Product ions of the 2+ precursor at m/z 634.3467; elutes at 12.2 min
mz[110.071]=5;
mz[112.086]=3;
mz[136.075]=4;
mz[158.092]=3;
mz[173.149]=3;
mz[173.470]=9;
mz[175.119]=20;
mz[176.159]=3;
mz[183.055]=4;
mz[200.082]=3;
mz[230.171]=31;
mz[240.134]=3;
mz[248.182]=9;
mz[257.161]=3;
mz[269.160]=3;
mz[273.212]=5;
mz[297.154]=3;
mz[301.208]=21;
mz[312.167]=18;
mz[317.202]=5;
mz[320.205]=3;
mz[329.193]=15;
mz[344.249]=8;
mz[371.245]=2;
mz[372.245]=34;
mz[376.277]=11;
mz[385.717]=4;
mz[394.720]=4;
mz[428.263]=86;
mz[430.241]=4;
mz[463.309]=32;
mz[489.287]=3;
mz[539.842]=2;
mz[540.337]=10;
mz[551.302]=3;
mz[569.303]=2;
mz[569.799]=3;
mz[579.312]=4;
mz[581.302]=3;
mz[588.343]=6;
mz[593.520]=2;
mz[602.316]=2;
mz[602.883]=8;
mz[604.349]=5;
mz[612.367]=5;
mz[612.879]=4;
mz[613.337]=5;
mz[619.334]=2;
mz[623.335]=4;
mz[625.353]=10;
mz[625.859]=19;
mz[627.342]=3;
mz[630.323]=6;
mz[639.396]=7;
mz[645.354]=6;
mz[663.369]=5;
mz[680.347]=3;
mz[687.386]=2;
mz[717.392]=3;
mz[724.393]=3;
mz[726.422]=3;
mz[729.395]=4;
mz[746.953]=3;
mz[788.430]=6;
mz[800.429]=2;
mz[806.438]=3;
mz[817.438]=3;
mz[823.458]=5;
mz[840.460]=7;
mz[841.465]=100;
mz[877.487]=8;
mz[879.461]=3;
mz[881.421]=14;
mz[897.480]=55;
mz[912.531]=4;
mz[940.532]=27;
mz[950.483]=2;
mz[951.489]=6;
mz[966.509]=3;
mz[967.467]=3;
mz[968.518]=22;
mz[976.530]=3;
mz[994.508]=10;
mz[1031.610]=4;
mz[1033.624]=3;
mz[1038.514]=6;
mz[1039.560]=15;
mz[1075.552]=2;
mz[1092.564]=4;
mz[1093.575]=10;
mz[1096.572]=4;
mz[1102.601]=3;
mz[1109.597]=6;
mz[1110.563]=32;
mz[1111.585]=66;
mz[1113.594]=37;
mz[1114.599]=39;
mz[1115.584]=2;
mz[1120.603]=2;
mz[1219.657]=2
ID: [TMT6plex]-SYAEGSGIVR [90%]
PTMs: a TMT 6/10/11-plex tag on the N-terminus | Share of listed intensity explained: 14% | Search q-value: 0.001 | Taxon: Chlamydomonas reinhardtii | Residues the ladder does not order: G5-G7
Peaks accounted for: y1 (175.119); y6 (588.343); y7 (717.392); y8 (788.430); y8++ (394.720); y9 (951.489); b1 (317.202); b3 (551.302); b4 (680.347); b7 (881.421); b8 (994.508); b9 (1093.575); y1-NH3 (158.092); y2-NH3 (257.161); y8-H2O++ (385.717); b9-H2O (1075.552); a8 (966.509); imm(R-NH3) (112.086); imm(Y) (136.075); cleaved tag (230.171)

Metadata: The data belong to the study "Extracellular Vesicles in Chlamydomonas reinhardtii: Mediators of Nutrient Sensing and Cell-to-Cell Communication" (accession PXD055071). The sample was prepared from Chlamydomonas reinhardtii. Sample conditions: material: extracellular vesicles from culture medium. Protease for the digest: trypsin. Instrument used: Orbitrap Fusion. Fragmentation used: HCD.